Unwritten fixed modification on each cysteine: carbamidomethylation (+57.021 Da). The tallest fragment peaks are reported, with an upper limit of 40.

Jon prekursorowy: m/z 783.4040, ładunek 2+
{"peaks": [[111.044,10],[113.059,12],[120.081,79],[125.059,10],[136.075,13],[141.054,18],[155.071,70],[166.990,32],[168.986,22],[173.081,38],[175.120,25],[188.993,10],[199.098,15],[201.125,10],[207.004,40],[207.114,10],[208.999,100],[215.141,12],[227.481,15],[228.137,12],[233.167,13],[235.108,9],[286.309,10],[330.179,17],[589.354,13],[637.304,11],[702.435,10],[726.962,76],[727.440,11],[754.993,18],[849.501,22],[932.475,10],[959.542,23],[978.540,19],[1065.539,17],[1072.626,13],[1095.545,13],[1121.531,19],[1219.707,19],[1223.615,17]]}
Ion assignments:
* 175.12 = y1 +R
* 589.35 = y5
* 702.44 = y6 +I
* 849.50 = y7 +F
* 978.54 = y8 +E
* 207.11 = b2-18
* 120.08 = immonium F
Putative IDs:
- (-17.03)-QLSFEEFIMLVAR (90%)
Modifications: cyclisation to pyroglutamate on the N-terminus; Elemental formula: C73H112N16O20S; Calculated mass: 1564.7960 Da; From protein: Protein S100-A9 (S100A9, P28783); Location: 73-85; Species: Bos taurus

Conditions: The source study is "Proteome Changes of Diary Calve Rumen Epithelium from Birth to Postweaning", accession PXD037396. The sample was obtained from Bos taurus. Sample details: strain: Holstein; material: rumen epithelium. The protease here was trypsin. The mass spectrometer used was Q Exactive HF, with HCD as the fragmentation method.